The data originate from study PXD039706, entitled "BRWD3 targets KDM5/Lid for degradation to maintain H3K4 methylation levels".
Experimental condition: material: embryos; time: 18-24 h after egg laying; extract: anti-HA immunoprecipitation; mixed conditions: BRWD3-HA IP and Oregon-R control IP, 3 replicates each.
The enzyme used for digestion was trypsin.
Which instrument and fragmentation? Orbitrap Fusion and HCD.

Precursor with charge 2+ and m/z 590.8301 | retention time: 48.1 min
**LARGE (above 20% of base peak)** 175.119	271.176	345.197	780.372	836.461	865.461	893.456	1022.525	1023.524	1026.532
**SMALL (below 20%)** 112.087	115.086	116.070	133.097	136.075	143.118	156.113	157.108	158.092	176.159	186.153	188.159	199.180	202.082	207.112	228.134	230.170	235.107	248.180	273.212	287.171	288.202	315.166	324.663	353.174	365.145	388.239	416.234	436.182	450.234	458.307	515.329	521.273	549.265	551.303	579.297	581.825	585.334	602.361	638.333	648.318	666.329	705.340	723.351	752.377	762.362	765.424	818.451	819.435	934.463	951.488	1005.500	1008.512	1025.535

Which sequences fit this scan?
[TMT6plex]-DAYSGGIIR (0.99)

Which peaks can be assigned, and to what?
112.087 imm R-NH3 | 136.075 imm Y | 157.108 y1-H2O | 158.092 y1-NH3 | 175.119 y1 | 202.082 int SGG | 207.112 int AY-CO | 228.134 int GGI | 230.170 intact tag | 235.107 int AY | 271.176 y2-NH3 | 288.202 y2 | 315.166 int SGGI | 345.197 b1 | 365.145 int YSGG | 388.239 a2 | 416.234 b2 | 458.307 y4 | 515.329 y5 | 551.303 a3 | 579.297 b3 | 581.825 p-H2O 2+ | 585.334 y6-NH3 | 602.361 y6 | 638.333 a4 | 648.318 b4-H2O | 666.329 b4 | 705.340 b5-H2O | 723.351 b5 | 752.377 a6 | 762.362 b6-H2O | 765.424 y7 | 780.372 b6 | 818.451 y8-H2O | 819.435 y8-NH3 | 836.461 y8 | 865.461 a7 | 893.456 b7

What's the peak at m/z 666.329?
The ion b4 accounts for m/z 666.329: the first 4 residues (DAYS), charge 1+.

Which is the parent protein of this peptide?
Proteasome subunit beta (Prosbeta5, Q9NHX7), residues 240 to 248.

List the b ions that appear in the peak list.
b1, b2, b3, b4, b5, b6 and b7.

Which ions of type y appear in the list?
y1, y2, y4, y5, y6, y7 and y8.